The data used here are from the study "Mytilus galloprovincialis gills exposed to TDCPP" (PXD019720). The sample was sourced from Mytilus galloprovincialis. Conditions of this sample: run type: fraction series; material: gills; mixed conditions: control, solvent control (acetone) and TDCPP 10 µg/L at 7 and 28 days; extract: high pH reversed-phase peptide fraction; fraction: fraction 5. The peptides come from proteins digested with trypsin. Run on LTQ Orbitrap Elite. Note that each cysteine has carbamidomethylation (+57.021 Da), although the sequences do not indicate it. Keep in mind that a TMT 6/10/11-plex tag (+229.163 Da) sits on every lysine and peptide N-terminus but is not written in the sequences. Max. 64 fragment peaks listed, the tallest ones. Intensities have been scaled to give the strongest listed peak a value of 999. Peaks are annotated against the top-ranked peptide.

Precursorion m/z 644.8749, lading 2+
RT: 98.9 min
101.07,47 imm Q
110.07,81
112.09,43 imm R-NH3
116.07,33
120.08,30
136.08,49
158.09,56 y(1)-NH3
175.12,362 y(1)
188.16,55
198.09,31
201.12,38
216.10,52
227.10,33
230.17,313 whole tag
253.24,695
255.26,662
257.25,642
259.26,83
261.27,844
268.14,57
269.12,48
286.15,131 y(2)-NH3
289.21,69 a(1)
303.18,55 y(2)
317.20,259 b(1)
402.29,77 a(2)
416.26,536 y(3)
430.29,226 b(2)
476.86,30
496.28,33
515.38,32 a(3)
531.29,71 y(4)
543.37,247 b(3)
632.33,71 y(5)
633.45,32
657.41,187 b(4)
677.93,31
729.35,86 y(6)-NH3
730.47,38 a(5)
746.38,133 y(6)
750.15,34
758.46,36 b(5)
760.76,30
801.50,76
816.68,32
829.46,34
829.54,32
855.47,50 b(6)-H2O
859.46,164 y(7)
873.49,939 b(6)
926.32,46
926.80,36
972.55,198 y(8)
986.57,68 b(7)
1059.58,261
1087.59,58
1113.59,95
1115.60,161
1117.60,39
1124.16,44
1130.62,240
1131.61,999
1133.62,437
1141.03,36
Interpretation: SLLNTDIQR
Posterior probability: 0.99
Elemental formula: C52[13C]4H98N15[15N]O18; Mass error: +0.2 ppm; Measured neutral mass: 1287.735 Da; Order not shown by the fragments: none